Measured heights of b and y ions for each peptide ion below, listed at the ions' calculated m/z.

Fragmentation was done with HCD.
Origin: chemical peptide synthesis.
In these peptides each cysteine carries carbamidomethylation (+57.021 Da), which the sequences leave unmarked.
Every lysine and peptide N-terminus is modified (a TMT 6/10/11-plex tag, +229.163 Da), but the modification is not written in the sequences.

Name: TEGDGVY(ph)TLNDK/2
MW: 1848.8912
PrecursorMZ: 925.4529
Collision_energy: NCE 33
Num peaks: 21
331.218 200 b1
376.276 949 y1
460.260 320 b2
491.303 180 y2
517.282 70 b3
605.346 170 y3
632.309 999 b4
689.330 90 b5
718.430 60 y4
788.399 120 b6
819.477 70 y5
1031.428 40 b7
1062.507 70 y6
1132.476 20 b8
1161.575 10 y7
1218.597 330 y8
1245.560 30 b9
1333.624 20 y9
1359.603 30 b10
1390.645 60 y10
1474.630 120 b11

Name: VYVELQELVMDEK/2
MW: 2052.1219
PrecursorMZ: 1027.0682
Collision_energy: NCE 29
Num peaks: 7
329.239 666 b1
376.276 333 y1
492.302 333 b2
505.318 999 y2
591.370 333 b3
720.413 333 b4
751.386 333 y4

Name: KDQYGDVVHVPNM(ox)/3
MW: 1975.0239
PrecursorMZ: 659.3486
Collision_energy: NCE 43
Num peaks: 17
166.053 60 y1
280.096 180 y2
294.218 10 b1^2
351.731 210 b2^2
377.149 180 y3
415.760 40 b3^2
497.292 20 b4^2
525.803 20 b5^2
583.316 999 b6^2
587.428 30 b1
632.851 210 b7^2
682.385 70 b8^2
702.455 50 b2
830.514 10 b3
1165.625 110 b6
1264.694 30 b7
1363.762 10 b8